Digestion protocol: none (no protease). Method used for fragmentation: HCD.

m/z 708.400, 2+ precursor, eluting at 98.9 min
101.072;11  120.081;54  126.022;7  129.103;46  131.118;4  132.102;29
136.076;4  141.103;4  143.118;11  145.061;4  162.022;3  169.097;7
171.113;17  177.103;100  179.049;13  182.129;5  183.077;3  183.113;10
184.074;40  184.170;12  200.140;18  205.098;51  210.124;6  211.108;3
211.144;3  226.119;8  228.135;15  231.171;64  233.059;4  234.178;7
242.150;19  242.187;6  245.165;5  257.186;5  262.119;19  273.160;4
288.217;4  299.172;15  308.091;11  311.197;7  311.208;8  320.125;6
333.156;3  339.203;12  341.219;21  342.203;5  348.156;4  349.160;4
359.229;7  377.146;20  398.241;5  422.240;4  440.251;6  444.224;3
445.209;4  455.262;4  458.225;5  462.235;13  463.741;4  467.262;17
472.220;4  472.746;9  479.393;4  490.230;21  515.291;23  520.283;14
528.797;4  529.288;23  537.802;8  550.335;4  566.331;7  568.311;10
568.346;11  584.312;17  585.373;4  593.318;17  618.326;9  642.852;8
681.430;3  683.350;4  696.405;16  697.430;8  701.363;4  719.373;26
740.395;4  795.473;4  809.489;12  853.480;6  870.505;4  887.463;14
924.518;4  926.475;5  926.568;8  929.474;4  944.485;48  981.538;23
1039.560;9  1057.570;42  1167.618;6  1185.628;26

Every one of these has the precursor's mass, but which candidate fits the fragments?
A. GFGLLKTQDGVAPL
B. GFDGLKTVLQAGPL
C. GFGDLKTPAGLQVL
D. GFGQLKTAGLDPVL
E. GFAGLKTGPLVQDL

The peptide is GFGDLKTPAGLQVL (C). The matched b and y ions number 4 for A, 10 for B, 19 for C, 7 for D and 4 for E.

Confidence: secure, 99%
Fragment ions:
| m/z | ion |
|---|---|
| 101.07 | imm. Q |
| 120.08 | imm. F |
| 132.10 | y1+ |
| 141.10 | internal PA-CO |
| 143.12 | internal GL-CO |
| 169.10 | internal PA |
| 171.11 | internal GL |
| 177.10 | a2+ |
| 200.14 | internal QV-CO |
| 205.10 | b2+ |
| 226.12 | internal PAG |
| 228.14 | internal QV |
| 231.17 | y2+ |
| 242.15 | internal LQ |
| 242.19 | internal LK |
| 262.12 | b3+ |
| 299.17 | internal GLQ |
| 320.13 | internal FGD |
| 339.20 | internal PAGL |
| 341.22 | y3-H2O+ |
| 342.20 | y3-NH3+ |
| 359.23 | y3+ |
| 377.15 | b4+ |
| 398.24 | internal KTPA |
| 462.24 | a5+ |
| 463.74 | b10-H2O++ |
| 467.26 | internal PAGLQ |
| 472.22 | b5-H2O+ |
| 472.75 | b10++ |
| 490.23 | b5+ |
| 520.28 | b11-H2O++ |
| 529.29 | b11++ |
| 566.33 | internal PAGLQV |
| 584.31 | b12-H2O++ |
| 593.32 | b12++ |
| 618.33 | b6+ |
| 642.85 | b13++ |
| 697.43 | y7+ |
| 701.36 | b7-H2O+ |
| 719.37 | b7+ |
| 887.46 | b9+ |
| 926.48 | b10-H2O+ |
| 926.57 | y9+ |
| 944.49 | b10+ |
| 1039.56 | b11-H2O+ |
| 1057.57 | b11+ |
| 1167.62 | b12-H2O+ |
| 1185.63 | b12+ |